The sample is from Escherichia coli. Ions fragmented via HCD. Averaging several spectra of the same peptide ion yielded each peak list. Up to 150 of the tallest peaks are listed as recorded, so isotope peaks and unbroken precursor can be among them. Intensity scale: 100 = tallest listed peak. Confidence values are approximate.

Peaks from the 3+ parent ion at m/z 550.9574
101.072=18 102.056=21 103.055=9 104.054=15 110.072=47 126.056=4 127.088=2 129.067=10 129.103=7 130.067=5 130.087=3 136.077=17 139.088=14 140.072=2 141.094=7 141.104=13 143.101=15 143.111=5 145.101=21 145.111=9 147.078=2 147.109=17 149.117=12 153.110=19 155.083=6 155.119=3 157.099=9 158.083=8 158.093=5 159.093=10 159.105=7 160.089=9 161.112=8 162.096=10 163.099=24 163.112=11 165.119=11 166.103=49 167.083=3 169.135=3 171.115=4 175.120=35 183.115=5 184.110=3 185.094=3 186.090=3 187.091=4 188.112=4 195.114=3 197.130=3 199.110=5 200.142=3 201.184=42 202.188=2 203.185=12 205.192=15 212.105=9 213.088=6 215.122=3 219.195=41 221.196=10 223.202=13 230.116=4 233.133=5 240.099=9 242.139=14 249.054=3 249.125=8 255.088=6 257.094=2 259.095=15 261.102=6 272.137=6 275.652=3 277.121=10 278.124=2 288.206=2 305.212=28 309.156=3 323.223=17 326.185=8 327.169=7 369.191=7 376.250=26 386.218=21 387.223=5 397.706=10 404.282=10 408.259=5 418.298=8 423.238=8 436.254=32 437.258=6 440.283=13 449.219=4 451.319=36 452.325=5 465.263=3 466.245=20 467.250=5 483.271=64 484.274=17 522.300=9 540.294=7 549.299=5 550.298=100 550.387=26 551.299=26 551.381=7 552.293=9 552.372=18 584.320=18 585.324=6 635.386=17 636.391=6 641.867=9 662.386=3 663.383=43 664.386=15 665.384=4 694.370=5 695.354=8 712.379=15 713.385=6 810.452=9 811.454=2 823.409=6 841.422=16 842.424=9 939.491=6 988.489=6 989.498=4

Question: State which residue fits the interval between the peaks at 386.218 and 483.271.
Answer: Subtraction gives 97.053, which matches the residue mass of proline (P) (97.053).

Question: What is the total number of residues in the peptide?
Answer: It has 11 residues.

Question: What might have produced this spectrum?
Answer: [+304.2054]-MNIFEQTPPNR
Confidence in the match: 99%
Next best: nothing close

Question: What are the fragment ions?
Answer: 101.07 is Imm-Q | 102.06 is Imm-E | 104.05 is Imm-M | 158.09 is y1-NH3 | 175.12 is y1 | 242.14 is y4^2 | 272.14 is y2-NH3 | 305.21 is whole tag | 309.16 is int PPN | 327.17 is int QTP | 369.19 is y3-NH3 | 386.22 is y3 | 387.22 is y3 13C | 408.26 is a1 | 436.25 is b1 | 437.26 is b1 13C | 465.26 is y4-H2O | 466.25 is y4-NH3 | 467.25 is y4-NH3 13C | 483.27 is y4 | 484.27 is y4 13C | 522.30 is a2 | 584.32 is y5 | 585.32 is y5 13C | 635.39 is a3 | 636.39 is a3 13C | 663.38 is b3 | 664.39 is b3 13C | 665.38 is b3 13C2 | 694.37 is y6-H2O | 695.35 is y6-NH3 | 712.38 is y6 | 713.39 is y6 13C | 810.45 is b4 | 811.45 is b4 13C | 823.41 is y7-H2O | 841.42 is y7 | 842.42 is y7 13C | 939.49 is b5 | 988.49 is y8 | 989.50 is y8 13C